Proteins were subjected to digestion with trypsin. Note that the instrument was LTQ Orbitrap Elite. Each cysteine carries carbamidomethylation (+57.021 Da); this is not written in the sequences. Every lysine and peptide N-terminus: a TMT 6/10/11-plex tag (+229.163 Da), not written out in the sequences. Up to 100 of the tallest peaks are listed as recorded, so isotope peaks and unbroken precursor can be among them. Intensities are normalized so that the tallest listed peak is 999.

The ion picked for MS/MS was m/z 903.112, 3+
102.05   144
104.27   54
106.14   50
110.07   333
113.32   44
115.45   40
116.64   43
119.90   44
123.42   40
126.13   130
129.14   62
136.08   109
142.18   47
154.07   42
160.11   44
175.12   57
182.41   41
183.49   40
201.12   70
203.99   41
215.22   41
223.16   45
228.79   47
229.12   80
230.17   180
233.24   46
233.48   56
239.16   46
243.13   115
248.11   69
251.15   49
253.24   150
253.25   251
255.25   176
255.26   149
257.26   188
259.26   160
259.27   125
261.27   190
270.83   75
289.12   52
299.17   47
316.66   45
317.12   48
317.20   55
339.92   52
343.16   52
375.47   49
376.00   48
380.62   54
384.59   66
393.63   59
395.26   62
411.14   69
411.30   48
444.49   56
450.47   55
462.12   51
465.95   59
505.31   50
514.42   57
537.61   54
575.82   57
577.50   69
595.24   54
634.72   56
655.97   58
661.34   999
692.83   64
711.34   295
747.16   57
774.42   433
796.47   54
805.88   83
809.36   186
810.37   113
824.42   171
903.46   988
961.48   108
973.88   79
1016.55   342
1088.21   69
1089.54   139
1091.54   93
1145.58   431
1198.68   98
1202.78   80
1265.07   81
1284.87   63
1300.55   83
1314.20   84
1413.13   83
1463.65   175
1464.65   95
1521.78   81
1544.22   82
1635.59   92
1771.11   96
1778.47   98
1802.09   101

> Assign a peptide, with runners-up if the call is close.
SQTDLELEVENMGAHLNAYTSR [99%]

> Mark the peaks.
b_4 661.34 | b_5 774.42 | b_8 1145.58 | b_7 1016.55 | immonium H 110.07 | y_6 711.34 | cleaved tag 230.17 | y_13 1463.65 | y_7 824.42 | immonium E 102.05 | y_10 1089.54 | reporter ion 126.13 | immonium Y 136.08 | y_8 961.48 | y_13 isotope 1464.65 | b_18^2+ 1091.54 | reporter ion 129.14 | y_1 175.12 | b_1 317.20 | int(VEN) 343.16 | int(LNA) 299.17

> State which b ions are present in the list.
b1, b4, b5, b7, b8 and b18.

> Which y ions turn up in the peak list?
y1, y6, y7, y8, y10 and y13.

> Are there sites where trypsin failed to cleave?
No, none.

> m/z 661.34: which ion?
m/z 661.34, ion b_4, the first 4 residues (SQTD), charge 1+.